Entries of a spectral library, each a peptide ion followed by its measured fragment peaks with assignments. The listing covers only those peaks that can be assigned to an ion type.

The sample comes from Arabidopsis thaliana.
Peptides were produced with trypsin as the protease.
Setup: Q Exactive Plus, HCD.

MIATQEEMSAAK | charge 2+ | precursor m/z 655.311
101.072 5 Imm-Q
104.053 21 Imm-M
129.102 11 y_1-H2O
130.086 3 y_1-NH3
147.113 7 y_1
200.139 12 y_2-H2O
212.102 3 internal SAA-H2O
217.137 100 a_2
230.113 36 internal SAA
245.132 23 b_2
289.187 4 y_3
316.169 6 b_3
376.218 13 y_4
387.151 4 internal QEE
488.196 3 internal TQEE
507.259 9 y_5
636.301 7 y_6
765.342 10 y_7
876.377 6 y_8-NH3
893.403 5 y_8
994.451 9 y_9
1047.479 3 y_10-H2O
1065.489 14 y_10
Probability: 99%

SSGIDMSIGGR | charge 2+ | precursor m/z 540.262
104.053 7 Imm-M
112.087 8 Imm-R-NH3
143.118 52 internal GI-CO
147.076 30 a_2
157.060 35 b_2-H2O
158.092 10 y_1-NH3
171.113 12 internal GI
175.071 19 b_2
175.119 30 y_1
201.122 11 internal SI
214.082 53 b_3-H2O
219.079 8 internal MS
232.092 22 b_3
272.134 14 y_3-NH3
286.138 11 internal GID
289.162 21 y_3
316.095 8 internal DMS-H2O
334.106 8 internal DMS
402.245 16 y_4
489.277 42 y_5
620.317 66 y_6
717.334 5 y_7-H2O
718.319 6 y_7-NH3
735.343 100 y_7
848.426 10 y_8
905.446 27 y_9
Probability: 99%

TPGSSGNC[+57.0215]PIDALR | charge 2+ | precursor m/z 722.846
127.087 11 internal PG-CO
155.081 34 internal PG
158.092 13 y_1-NH3
171.113 57 a_2
175.119 97 y_1
183.149 21 internal PI-CO
199.108 41 b_2
211.143 14 internal PI
238.118 21 b_3-H2O
242.113 20 internal PGS
256.129 20 b_3
325.151 9 b_4-H2O
343.161 12 b_4
359.240 94 y_3
474.267 27 y_4
587.348 9 y_5
663.322 9 y_13-H2O++
663.818 10 y_13-H2O++ iso1
672.320 37 y_13++
684.402 100 y_6
844.435 42 y_7
958.477 17 y_8
1015.498 41 y_9
1102.532 42 y_10
1189.562 24 y_11
1229.552 7 y_12-NH3
1246.582 56 y_12
Probability: 99%

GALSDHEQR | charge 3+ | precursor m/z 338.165
101.071 100 a_2
102.056 3 Imm-E
110.072 62 Imm-H
112.087 8 Imm-R-NH3
129.066 28 b_2
157.134 17 internal AL-CO
158.092 8 y_1-NH3
173.129 13 internal LS-CO
175.072 7 internal SD-CO
175.119 33 y_1
185.128 3 internal AL
201.124 5 internal LS
203.066 5 internal SD
225.099 7 internal DH-CO
239.114 20 internal HE-CO
249.098 4 internal HE-H2O
253.093 12 internal DH
267.109 9 internal HE
285.143 84 y_4++
303.177 59 y_2
322.115 11 internal SDH-H2O
333.651 11 y_5-H2O++
340.125 12 internal SDH
342.656 26 y_5++
377.166 21 y_6-H2O++
382.139 3 internal DHE
386.173 50 y_6++
414.209 8 y_3-H2O
415.193 4 y_3-NH3
432.220 56 y_3
433.709 3 y_7-H2O++
442.715 9 y_7++
469.167 9 internal SDHE
552.255 4 y_4-NH3
569.279 52 y_4
684.306 18 y_5
753.329 4 y_6-H2O
771.338 26 y_6
Probability: 99%

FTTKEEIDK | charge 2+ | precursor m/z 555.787
102.055 5 Imm-E
120.081 43 Imm-F
129.102 100 y_1-H2O
130.086 25 y_1-NH3
147.113 33 y_1
221.128 14 a_2
231.114 6 b_2-H2O
244.129 5 y_2-H2O
249.123 5 b_2
262.139 21 y_2
375.223 5 y_3
431.728 5 y_7++
461.235 20 b_4-NH3
482.253 5 y_8++
633.310 9 y_5
761.407 6 y_6
862.450 5 y_7
946.449 10 b_8-H2O
Probability: 99%